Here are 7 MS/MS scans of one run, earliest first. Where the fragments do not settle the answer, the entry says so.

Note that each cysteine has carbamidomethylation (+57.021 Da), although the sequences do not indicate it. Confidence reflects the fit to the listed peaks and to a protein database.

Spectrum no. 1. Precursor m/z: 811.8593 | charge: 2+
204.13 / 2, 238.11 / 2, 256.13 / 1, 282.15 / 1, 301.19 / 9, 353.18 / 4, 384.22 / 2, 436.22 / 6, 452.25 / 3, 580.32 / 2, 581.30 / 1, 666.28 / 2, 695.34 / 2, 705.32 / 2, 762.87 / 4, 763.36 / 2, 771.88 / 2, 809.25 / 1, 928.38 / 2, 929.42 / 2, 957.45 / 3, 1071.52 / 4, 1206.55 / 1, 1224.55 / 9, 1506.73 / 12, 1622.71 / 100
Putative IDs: {"PPSAVQDDFPST(+79.97)PGK": "likely, 75%", "PPSAVQDDFPS(+79.97)TPGK": "long shot, 20%"}
The peaks do not settle the modification site.
Fragment annotation for the first candidate:
- 204.13: y2 +GK
- 301.19: y3 +P
- 666.28: y6 +PST(+79.97)
- 928.38: y8 +DF
- 353.18: b4
- 452.25: b5 +V
- 580.32: b6 +Q
- 695.34: b7 +D
- 957.45: b9 +DF
- 384.22: y4-H3PO4
- 1224.55: b12-H3PO4
- 762.87: p-H3PO4^2+
- 1622.71: p
- 256.13: internal PSA

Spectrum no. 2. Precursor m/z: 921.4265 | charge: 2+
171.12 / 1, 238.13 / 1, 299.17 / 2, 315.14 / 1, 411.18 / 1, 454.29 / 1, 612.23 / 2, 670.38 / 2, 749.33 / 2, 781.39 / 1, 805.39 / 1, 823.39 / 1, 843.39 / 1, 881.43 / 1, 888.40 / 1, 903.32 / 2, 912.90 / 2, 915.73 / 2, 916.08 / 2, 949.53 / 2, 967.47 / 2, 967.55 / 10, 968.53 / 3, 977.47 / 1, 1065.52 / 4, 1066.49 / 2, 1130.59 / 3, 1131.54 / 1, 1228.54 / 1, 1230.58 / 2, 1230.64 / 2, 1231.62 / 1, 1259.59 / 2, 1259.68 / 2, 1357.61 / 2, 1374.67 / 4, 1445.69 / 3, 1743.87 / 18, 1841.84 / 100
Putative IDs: {"GLQADEYPSLRPSGS(+79.97)GK": "toss-up, 55%", "GLQADEYPSLRPS(+79.97)GSGK": "long shot, 35%"}
The peaks do not settle the modification site.
Fragment annotation for the first candidate:
- 612.23: y6
- 881.43: y8 +LR
- 1065.52: y10 +PS
- 1357.61: y12 +EY
- 299.17: b3 +GLQ
- 967.55: y10-H3PO4
- 1130.59: y11-H3PO4
- 1374.67: y13-H3PO4
- 1445.69: y14-H3PO4
- 912.90: p-NH3^2+
- 1841.84: p

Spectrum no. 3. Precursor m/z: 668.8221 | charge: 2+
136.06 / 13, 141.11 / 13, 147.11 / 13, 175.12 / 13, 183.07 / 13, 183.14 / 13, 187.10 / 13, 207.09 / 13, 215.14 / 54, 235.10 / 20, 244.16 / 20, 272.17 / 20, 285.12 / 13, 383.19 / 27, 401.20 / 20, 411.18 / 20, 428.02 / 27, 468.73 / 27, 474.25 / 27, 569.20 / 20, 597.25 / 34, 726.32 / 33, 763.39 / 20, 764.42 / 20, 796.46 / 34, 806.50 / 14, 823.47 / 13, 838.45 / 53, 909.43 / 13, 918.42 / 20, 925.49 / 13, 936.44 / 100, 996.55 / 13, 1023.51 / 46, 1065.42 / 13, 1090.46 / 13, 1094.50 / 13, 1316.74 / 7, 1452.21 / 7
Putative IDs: {"ELASPLESVS(+79.97)PK": "likely, 65%", "ELASPLES(+79.97)VSPK": "long shot, 30%"}
The peaks do not settle the modification site.
Fragment annotation for the first candidate:
- 147.11: y1 +K
- 244.16: y2 +P
- 936.44: y8
- 468.73: y8^2+
- 1094.50: y10 +AS
- 401.20: b4
- 838.45: y8-H3PO4
- 918.42: y8-H2O
- 925.49: y9-H3PO4
- 996.55: y10-H3PO4
- 383.19: b4-H2O
- 215.14: a2

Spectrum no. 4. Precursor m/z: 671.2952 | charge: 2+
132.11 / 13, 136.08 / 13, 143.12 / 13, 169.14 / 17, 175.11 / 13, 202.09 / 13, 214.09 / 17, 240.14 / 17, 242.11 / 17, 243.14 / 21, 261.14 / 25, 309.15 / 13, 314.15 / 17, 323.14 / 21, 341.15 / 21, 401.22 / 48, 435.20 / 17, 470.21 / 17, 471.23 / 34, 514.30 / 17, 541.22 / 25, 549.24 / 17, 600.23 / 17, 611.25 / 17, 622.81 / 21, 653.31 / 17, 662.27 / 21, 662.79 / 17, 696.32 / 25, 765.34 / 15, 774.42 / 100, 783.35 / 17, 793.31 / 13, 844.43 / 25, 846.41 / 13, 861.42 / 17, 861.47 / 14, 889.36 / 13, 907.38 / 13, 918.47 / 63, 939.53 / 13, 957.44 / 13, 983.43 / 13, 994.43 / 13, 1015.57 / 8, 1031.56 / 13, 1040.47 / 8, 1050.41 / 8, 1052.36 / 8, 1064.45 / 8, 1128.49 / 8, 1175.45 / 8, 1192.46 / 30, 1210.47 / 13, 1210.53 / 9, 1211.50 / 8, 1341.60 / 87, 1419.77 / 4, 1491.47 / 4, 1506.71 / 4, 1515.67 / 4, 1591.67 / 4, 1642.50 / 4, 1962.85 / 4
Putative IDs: {"EGTAEASFNSSEL": "near certain, 99%"}
PTMs: none
Bonds covered: 7 of 12
Fragment annotation:
- 261.14: y2 +EL
- 435.20: y4 +SS
- 696.32: y6 +FN
- 783.35: y7 +S
- 983.43: y9 +EA
- 907.38: b9
- 994.43: b10 +S
- 1210.47: b12 +SE
- 243.14: y2-H2O
- 765.34: y7-H2O
- 341.15: b4-H2O
- 541.22: b6-H2O
- 889.36: b9-H2O
- 1192.46: b12-H2O
- 662.79: p-NH3^2+

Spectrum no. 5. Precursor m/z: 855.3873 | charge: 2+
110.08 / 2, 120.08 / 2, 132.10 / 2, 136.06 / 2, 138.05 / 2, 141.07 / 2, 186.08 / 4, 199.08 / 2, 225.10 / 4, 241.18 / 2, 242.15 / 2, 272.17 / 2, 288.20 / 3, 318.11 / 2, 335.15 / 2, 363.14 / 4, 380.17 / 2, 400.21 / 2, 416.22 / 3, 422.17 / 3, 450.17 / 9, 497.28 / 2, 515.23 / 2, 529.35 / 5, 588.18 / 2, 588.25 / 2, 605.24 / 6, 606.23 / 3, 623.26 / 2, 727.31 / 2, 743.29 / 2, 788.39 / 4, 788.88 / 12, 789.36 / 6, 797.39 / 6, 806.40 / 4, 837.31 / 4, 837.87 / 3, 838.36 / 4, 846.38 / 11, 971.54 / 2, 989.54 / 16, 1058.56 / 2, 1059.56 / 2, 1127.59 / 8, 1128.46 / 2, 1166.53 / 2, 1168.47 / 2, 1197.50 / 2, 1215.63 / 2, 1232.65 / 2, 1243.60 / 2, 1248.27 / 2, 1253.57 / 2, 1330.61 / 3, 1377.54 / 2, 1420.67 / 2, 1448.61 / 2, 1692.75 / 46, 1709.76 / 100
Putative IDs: {"QNHSSS(+79.97)PSFEQLIR": "likely, 75%", "QNHSS(+79.97)SPSFEQLIR": "long shot, 15%"}
The peaks do not settle the modification site.
Fragment annotation for the first candidate:
- 288.20: y2 +IR
- 529.35: y4 +QL
- 989.54: y8
- 1330.61: y11 +SSS(+79.97)
- 380.17: b3 +QNH
- 971.54: y8-H2O
- 1058.56: y9-H3PO4
- 1232.65: y11-H3PO4
- 225.10: b2-H2O
- 363.14: b3-NH3
- 450.17: b4-NH3
- 623.26: b6-H3PO4
- 806.40: p-H3PO4^2+
- 846.38: p-H2O^2+
- 1709.76: p
- 120.08: Imm-F

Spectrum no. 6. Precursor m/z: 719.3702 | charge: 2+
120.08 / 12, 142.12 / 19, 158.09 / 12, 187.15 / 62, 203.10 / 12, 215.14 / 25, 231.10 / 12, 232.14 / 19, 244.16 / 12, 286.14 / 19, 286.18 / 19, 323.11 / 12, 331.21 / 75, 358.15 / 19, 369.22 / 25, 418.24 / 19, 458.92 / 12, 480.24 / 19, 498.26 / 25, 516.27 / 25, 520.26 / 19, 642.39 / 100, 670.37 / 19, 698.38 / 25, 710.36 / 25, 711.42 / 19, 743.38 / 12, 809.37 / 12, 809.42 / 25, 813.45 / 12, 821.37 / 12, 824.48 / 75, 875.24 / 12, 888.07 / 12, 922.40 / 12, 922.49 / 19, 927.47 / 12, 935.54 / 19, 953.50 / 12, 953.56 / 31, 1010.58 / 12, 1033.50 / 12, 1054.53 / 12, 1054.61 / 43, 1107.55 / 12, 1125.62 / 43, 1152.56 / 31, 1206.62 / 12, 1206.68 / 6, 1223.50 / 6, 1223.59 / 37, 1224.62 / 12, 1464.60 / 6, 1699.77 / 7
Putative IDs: {"TLATELS(+79.97)PTIVGR": "near certain, 99%"}
PTMs: phosphorylation on S7
Bonds covered: 6 of 12
Fragment annotation:
- 232.14: y2 +GR
- 331.21: y3 +V
- 642.39: y6 +PTI
- 922.49: y8 +LS(+79.97)
- 1152.56: y10 +TE
- 1223.59: y11 +A
- 215.14: b2 +TL
- 286.18: b3 +A
- 516.27: b5 +TE
- 1107.55: b10
- 1206.62: b11 +V
- 711.42: y7-H3PO4
- 953.56: y9-H3PO4
- 1033.50: y9-H2O
- 1054.61: y10-H3PO4
- 1125.62: y11-H3PO4
- 369.22: b4-H2O
- 498.26: b5-H2O
- 698.38: b7-H3PO4
- 187.15: a2
- 670.37: p-H3PO4^2+
- 710.36: p-H2O^2+
- 231.10: internal TE

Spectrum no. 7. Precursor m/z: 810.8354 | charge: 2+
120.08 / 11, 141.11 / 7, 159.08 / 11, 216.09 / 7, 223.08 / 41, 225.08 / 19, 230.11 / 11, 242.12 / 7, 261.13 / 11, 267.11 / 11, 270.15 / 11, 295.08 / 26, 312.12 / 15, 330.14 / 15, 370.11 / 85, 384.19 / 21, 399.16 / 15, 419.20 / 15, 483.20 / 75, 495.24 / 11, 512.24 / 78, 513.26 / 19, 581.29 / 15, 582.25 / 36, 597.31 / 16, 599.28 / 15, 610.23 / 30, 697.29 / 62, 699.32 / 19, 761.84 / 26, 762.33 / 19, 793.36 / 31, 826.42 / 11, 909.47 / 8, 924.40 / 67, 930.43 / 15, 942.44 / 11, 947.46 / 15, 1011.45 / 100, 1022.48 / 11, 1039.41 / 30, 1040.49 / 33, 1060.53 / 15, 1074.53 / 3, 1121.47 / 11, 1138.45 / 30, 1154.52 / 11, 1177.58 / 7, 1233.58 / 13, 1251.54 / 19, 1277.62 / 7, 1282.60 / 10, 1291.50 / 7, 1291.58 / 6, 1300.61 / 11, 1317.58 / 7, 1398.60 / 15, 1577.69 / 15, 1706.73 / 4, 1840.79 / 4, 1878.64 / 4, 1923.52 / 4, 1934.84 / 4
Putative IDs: {"NSQS(+79.97)LSLNDVLM(+15.99)M(+15.99)G": "very likely, 85%", "NS(+79.97)QSLSLNDVLM(+15.99)M(+15.99)G": "long shot, 15%"}
The peaks do not settle the modification site.
PTMs: phosphorylation on S4, oxidation on M12 and oxidation on M13
Bonds covered: 7 of 13
Fragment annotation for the first candidate:
- 223.08: y2 +M(+15.99)G
- 370.11: y3 +M(+15.99)
- 483.20: y4 +L
- 697.29: y6 +DV
- 1011.45: y9 +SLN
- 330.14: b3 +NSQ
- 610.23: b5 +S(+79.97)L
- 924.40: b8 +SLN
- 1039.41: b9 +D
- 1251.54: b11 +VL
- 1398.60: b12 +M(+15.99)
- 159.08: y2-CH4SO
- 399.16: b4-H3PO4
- 512.24: b5-H3PO4
- 599.28: b6-H3PO4
- 826.42: b8-H3PO4
- 1040.49: b10-H3PO4
- 1121.47: b10-NH3
- 1300.61: b12-H3PO4
- 761.84: p-H3PO4^2+
- 261.13: internal LM(+15.99)
- 295.08: internal M(+15.99)M(+15.99)

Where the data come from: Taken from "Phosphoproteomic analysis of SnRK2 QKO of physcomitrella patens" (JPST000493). Sample details: organism: Physcomitrella patens. Cleavage enzyme: trypsin. Spectrometer: TripleTOF 5600.